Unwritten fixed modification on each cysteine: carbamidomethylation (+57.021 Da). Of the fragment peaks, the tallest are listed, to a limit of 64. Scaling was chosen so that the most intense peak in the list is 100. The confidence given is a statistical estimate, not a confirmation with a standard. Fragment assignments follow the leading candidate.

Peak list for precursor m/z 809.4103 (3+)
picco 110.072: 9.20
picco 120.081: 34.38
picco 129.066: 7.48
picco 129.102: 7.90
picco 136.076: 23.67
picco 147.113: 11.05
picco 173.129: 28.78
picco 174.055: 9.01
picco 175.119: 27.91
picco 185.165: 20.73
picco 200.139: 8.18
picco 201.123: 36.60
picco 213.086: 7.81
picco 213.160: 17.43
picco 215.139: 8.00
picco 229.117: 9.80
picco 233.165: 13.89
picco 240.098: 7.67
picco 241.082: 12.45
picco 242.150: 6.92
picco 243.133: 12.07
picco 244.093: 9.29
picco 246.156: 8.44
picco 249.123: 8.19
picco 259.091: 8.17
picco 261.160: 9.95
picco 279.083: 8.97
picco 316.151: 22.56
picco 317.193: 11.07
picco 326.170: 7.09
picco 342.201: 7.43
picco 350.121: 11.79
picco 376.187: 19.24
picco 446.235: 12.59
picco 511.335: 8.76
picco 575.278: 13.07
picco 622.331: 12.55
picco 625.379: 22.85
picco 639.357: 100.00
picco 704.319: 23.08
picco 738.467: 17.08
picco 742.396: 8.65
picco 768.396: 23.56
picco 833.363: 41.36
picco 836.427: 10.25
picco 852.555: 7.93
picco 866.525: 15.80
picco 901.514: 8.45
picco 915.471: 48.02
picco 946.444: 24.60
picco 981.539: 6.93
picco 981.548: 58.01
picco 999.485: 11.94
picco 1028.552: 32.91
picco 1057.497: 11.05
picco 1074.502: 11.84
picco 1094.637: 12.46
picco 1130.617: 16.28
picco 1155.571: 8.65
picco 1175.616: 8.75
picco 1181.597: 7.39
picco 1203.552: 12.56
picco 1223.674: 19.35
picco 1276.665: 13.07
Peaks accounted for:
| m/z | ion |
|---|---|
| 175.119 | y1 +R |
| 246.156 | y2 +A |
| 317.193 | y3 +A |
| 446.235 | y4 +E |
| 575.278 | y5 +E |
| 704.319 | y6 +E |
| 833.363 | y7 +E |
| 946.444 | y8 +L |
| 1074.502 | y9 +Q |
| 1203.552 | y10 +E |
| 511.335 | b4 |
| 625.379 | b5 +N |
| 738.467 | b6 +I |
| 866.525 | b7 +Q |
| 981.548 | b8 +D |
| 1094.637 | b9 +L |
| 1223.674 | b10 +E |
Leading candidate: RLQLNIQDLEEQLEEEEAAR
Confidence in the match: very strong
PTMs: none | Formula: C101H168N30O39 | Theoretical neutral mass: 2425.2085 Da | Precursor mass error: +0.2 ppm | Share of listed intensity explained: 31% | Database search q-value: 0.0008 | Observed mass: 2425.209 Da | Stretches of unproven order: R1-L4

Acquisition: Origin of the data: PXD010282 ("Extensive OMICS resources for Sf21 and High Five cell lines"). The study covers Spodoptera frugiperda and Trichoplusia ni. Conditions of this sample: strain: Sf21; material: cells; extract: tryptic peptides, high pH reversed-phase prefractionated; method: MaxQuant Andromeda peak list, HCD FTMS. Proteolysis was carried out with trypsin. These are deconvoluted peaks, so an ion of higher charge, the precursor included, can appear at its 1+ m/z.